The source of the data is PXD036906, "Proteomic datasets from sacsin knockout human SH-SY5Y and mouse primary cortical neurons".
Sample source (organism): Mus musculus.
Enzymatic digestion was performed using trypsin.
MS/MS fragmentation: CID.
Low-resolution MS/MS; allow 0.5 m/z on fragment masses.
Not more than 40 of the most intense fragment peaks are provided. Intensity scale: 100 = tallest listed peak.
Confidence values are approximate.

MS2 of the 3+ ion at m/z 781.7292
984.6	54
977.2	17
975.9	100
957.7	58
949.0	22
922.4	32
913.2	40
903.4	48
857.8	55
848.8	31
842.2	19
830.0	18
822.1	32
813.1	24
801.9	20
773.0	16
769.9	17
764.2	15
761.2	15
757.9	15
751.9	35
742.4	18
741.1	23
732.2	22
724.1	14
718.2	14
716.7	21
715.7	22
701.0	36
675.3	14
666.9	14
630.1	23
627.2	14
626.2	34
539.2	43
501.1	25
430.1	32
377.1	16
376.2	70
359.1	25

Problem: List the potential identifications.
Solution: (ac)-MNAAAEAEFNILLATDSYK(tmt), probability 99%

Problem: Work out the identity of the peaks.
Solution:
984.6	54 [b18++]
977.2	17 [b9]
975.9	100 [n/a]
957.7	58 [y15++]
949.0	22 [n/a]
922.4	32 [y14++]
913.2	40 [y6]
903.4	48 [n/a]
857.8	55 [y13++]
848.8	31 [n/a]
842.2	19 [y5]
830.0	18 [b8]
822.1	32 [y12++]
813.1	24 [b8-NH3 or y12-H2O++]
801.9	20 [b15++]
773.0	16 [n/a]
769.9	17 [n/a]
764.2	15 [n/a]
761.2	15 [n/a]
757.9	15 [y11++]
751.9	35 [b14++]
742.4	18 [b14-H2O++]
741.1	23 [y4]
732.2	22 [n/a]
724.1	14 [y4-NH3]
718.2	14 [n/a]
716.7	21 [n/a]
715.7	22 [b13++]
701.0	36 [b7]
675.3	14 [n/a]
666.9	14 [n/a]
630.1	23 [b6]
627.2	14 [y3 M+1]
626.2	34 [y3]
539.2	43 [y2]
501.1	25 [b5]
430.1	32 [b4]
377.1	16 [y1 M+1]
376.2	70 [y1]
359.1	25 [b3 or y1-NH3]

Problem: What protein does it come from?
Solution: Nicotinamide phosphoribosyltransferase (Nampt, Q99KQ4), residues 1 to 19.